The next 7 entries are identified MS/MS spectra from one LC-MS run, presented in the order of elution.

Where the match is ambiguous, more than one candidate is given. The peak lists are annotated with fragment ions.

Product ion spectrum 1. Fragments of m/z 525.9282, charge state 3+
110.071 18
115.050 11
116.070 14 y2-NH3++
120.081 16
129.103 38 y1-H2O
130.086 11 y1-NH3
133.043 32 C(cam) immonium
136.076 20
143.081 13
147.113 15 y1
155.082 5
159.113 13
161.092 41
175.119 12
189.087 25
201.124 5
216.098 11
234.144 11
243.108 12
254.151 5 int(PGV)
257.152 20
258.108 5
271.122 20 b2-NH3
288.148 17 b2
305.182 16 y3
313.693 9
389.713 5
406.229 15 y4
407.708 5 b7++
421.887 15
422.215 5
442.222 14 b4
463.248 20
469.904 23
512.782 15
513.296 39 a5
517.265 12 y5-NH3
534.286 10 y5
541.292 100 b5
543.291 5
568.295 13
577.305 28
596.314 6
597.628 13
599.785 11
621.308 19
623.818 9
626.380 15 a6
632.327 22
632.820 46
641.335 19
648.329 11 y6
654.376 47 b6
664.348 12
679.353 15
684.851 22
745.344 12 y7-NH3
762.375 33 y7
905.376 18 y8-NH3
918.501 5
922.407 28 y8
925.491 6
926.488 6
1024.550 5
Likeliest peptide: MRPGVIC(cam)NNQTGTK
Confidence: very strong
Mods: carbamidomethylation on C7 | Precursor mass error: -1.9 ppm | Matched intensity: 47% | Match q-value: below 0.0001 | From protein: Large ribosomal subunit protein uL6 (NEMVEDRAFT_v1g242566, A7S3C2)

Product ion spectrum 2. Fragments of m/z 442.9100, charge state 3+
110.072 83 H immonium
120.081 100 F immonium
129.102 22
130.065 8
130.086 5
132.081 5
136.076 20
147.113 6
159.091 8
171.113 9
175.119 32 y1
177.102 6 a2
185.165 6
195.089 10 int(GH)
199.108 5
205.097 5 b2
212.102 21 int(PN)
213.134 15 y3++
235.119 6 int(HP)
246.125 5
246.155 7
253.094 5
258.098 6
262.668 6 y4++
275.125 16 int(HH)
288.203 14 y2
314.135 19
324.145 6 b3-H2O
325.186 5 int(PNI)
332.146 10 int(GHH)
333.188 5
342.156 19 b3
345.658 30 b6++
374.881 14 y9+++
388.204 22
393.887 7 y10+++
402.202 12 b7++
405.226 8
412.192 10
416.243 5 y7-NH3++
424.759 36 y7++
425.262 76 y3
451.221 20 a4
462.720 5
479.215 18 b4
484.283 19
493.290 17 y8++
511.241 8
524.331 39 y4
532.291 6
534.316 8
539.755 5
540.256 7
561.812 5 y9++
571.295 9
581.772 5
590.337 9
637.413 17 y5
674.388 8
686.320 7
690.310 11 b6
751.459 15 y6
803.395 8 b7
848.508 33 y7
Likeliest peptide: FGHHPNIVHLR
Confidence: very strong
Mods: none | Precursor mass error: -1.8 ppm | Matched intensity: 72% | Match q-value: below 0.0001 | From protein: non-specific serine/threonine protein kinase (NEMVEDRAFT_v1g135493, A7SWM6)

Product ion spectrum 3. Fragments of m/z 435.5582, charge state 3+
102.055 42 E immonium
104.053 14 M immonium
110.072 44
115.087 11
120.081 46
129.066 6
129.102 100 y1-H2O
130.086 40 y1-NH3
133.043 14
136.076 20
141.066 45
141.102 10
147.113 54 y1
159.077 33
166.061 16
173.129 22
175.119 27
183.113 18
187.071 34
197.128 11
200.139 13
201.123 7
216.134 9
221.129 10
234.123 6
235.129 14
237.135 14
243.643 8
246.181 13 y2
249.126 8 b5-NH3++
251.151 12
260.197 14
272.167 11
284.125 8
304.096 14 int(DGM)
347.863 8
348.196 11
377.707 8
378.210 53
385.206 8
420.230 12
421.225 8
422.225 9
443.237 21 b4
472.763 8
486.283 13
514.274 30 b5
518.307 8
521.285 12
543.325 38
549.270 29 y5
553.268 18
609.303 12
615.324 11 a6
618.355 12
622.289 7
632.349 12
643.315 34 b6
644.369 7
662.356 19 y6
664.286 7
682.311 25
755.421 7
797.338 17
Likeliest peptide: ARTNAEIDGMVK
Confidence: very strong
Mods: none | Precursor mass error: -2.0 ppm | Matched intensity: 35% | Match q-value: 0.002 | From protein: Dihydrolipoyl dehydrogenase (NEMVEDRAFT_v1g177276, A7RFT6)

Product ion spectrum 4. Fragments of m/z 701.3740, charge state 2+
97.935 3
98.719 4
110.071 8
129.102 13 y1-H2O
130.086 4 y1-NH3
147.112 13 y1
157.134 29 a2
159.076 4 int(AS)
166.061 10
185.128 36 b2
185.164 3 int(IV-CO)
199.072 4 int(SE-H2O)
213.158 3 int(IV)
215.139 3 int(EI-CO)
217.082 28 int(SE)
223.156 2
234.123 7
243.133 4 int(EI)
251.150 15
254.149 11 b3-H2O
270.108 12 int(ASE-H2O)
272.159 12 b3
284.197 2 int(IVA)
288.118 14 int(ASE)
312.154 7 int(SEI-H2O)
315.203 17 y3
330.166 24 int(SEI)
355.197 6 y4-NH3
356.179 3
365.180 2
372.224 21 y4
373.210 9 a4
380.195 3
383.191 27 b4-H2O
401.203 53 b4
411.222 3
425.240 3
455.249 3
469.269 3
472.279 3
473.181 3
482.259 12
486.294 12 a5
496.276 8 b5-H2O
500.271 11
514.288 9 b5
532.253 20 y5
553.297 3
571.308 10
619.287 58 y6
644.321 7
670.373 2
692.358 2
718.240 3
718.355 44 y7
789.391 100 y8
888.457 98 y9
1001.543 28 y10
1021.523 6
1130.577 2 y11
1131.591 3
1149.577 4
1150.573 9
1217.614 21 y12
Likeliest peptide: IASEIVAVSC(cam)GPAK
Confidence: very strong
Mods: carbamidomethylation on C10 | Precursor mass error: +0.1 ppm | Matched intensity: 84% | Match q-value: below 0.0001 | From protein: Electron transfer flavoprotein subunit beta (NEMVEDRAFT_v1g192806, A7SRQ1)

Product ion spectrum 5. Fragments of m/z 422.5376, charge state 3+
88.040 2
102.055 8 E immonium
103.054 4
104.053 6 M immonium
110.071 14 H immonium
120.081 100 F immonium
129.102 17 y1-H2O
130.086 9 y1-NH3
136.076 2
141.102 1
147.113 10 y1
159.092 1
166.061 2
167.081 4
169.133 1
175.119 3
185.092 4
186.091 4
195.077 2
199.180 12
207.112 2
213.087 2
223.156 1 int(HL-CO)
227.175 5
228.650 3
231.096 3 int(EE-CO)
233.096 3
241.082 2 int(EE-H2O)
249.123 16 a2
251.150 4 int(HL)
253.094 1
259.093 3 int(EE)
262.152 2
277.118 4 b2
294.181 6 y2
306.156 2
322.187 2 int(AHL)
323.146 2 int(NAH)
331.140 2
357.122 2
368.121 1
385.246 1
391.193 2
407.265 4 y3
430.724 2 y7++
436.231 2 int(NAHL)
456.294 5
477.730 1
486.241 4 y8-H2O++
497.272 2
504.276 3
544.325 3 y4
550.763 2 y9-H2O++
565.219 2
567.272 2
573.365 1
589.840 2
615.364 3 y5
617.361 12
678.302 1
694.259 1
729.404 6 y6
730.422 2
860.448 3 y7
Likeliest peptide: FEEMNAHLFK
Confidence: very strong
Mods: none | Precursor mass error: -0.1 ppm | Matched intensity: 69% | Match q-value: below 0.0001 | From protein: Heat shock protein 70 (NEMVEDRAFT_v1g195315, A7T144)

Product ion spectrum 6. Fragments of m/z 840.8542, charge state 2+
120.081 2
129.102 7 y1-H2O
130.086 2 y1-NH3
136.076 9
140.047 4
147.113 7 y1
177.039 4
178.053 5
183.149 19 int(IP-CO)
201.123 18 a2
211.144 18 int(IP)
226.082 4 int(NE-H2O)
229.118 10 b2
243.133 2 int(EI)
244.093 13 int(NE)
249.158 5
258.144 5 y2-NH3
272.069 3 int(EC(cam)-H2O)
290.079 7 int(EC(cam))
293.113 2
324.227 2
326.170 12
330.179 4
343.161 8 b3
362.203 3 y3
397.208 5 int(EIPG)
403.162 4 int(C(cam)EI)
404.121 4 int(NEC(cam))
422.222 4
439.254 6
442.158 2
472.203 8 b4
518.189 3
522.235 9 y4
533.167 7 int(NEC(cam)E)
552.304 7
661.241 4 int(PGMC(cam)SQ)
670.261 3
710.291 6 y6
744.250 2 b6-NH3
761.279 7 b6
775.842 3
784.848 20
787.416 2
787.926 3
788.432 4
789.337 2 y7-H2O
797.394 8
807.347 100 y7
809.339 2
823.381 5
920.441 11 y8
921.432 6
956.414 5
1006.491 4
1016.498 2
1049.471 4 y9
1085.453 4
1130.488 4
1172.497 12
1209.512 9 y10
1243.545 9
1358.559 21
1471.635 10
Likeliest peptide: DINEC(cam)EIPGMC(cam)SQK
Confidence: very strong
Mods: carbamidomethylation on C5 and carbamidomethylation on C11 | Precursor mass error: -0.9 ppm | Matched intensity: 61% | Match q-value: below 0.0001 | From protein: EGF-like domain-containing protein (NEMVEDRAFT_v1g96560, A7RXB8)

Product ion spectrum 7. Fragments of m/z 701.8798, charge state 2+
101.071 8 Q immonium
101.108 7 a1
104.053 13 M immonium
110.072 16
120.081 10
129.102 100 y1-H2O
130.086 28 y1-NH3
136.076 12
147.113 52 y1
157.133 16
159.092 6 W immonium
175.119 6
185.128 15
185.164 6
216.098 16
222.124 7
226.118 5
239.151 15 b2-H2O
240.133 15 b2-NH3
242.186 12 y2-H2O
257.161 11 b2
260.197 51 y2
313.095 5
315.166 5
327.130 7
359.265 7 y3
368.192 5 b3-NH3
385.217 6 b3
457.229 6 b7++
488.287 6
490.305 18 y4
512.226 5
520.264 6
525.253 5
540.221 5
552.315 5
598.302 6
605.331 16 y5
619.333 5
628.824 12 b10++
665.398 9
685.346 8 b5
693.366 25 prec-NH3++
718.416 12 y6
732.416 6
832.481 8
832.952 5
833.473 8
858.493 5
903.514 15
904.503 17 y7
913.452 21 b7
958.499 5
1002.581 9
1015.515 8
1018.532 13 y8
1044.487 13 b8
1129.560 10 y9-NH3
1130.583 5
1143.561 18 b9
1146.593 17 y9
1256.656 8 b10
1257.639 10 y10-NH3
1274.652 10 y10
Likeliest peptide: KQQNWIDMVLK
Confidence: very strong
Mods: none | Precursor mass error: +0.8 ppm | Matched intensity: 69% | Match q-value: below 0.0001 | From protein: Phospholipase A2 (NEMVEDRAFT_v1g199410, A7RMR9)

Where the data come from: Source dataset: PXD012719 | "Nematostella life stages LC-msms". Sampled organism(s): Nematostella vectensis. Proteolytic enzyme: trypsin. The spectra come from Q Exactive, and fragmentation was by HCD.